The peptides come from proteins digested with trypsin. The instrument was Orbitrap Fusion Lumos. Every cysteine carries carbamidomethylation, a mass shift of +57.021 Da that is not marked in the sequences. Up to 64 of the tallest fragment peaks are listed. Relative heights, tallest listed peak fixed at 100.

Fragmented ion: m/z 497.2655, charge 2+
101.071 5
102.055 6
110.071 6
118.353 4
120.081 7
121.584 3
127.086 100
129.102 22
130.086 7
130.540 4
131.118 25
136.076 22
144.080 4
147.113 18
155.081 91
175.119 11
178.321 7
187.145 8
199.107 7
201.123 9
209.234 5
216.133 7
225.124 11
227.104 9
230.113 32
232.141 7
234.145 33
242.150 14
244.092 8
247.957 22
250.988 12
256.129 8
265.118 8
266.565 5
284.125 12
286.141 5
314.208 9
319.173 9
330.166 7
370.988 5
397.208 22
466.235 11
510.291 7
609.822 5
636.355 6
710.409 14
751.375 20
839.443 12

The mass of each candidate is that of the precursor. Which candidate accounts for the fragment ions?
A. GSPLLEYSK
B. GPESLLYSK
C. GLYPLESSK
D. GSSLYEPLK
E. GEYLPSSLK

Option B. The number of matched b and y ions is 3 for A, 8 for B, 2 for C, 1 for D and 1 for E.

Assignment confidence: very strong
Interpreted peaks: y1 147.113, y2 234.145, y3 397.208, y4 510.291, y6 710.409, y7 839.443, b2 155.081, b3 284.125, y1-H2O 129.102, y1-NH3 130.086, y2-H2O 216.133, a2 127.086, a3 256.129, int PE-CO 199.107, int SL 201.123, int PE 227.104, int SLL 314.208, int ESL 330.166, imm(E) 102.055, imm(Y) 136.076